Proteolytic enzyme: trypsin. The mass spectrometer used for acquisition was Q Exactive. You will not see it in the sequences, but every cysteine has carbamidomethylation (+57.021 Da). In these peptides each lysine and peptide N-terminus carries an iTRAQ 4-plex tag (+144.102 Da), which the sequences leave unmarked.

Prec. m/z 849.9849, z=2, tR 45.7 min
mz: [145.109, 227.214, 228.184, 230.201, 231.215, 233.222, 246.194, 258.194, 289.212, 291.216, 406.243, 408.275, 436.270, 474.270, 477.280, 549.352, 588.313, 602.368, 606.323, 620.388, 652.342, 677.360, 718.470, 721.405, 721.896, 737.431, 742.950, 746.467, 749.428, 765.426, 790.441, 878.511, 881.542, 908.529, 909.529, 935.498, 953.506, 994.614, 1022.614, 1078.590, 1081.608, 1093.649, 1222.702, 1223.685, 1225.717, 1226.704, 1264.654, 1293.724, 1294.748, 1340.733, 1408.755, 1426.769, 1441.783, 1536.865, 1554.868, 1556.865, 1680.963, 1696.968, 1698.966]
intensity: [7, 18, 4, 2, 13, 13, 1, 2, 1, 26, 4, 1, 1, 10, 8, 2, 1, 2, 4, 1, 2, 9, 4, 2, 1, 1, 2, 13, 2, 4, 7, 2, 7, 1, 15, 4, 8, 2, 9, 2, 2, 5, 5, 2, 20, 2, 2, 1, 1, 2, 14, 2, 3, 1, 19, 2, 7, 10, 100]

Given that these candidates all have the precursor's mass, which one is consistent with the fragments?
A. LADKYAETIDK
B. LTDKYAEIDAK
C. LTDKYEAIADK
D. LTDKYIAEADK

The answer is D.

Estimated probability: 99%
Labelled peaks: 145.109: cleaved tag, 230.201: a1, 258.194: b1, 291.216: y1, 406.243: y2, 408.275: internal KY-28, 436.270: internal KY, 474.270: b3, 477.280: y3, 549.352: internal KYI, 588.313: y4-18, 606.323: y4, 620.388: internal KYIA, 652.342: internal TDKY, 677.360: y5, 718.470: a4, 746.467: b4, 790.441: y6, 881.542: a5, 909.529: b5, 935.498: y7-18, 953.506: y7, 994.614: a6, 1022.614: b6, 1093.649: b7, 1222.702: b8, 1293.724: b9, 1340.733: y9, 1408.755: b10, 1441.783: y10, 1698.966: parent